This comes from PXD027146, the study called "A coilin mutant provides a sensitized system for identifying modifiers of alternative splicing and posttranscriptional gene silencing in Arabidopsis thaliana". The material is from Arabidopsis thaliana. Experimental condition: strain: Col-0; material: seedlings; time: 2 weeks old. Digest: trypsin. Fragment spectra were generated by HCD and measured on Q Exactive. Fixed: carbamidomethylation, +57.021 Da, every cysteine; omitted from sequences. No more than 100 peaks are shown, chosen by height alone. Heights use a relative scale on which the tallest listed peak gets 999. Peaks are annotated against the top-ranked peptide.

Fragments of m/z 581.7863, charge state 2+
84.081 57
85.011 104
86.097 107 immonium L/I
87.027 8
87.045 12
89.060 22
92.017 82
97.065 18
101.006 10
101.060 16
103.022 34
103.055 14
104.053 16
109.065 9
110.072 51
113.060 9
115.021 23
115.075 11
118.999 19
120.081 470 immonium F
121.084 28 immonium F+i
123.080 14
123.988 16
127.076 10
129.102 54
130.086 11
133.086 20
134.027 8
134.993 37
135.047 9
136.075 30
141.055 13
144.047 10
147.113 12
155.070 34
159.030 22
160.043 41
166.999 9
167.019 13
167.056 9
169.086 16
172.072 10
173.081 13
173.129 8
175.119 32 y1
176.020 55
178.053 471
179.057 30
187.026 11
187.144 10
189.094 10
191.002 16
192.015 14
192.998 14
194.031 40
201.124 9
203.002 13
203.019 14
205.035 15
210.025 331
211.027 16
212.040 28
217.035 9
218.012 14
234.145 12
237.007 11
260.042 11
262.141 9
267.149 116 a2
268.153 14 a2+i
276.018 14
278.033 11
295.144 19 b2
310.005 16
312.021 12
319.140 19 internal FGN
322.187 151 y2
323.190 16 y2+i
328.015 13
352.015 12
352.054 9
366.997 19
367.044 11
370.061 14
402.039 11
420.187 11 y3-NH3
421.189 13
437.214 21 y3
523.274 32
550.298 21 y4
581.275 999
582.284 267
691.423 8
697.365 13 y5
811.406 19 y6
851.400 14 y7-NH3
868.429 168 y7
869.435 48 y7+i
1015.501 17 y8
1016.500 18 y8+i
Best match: FFGNFLDFR, almost certain
PTMs: none
Elemental formula: C58H75N13O13
Theoretical neutral mass: 1161.5607 Da
Error: -2.3 ppm
Matched intensity: 27%
Bonds covered: 8 of 8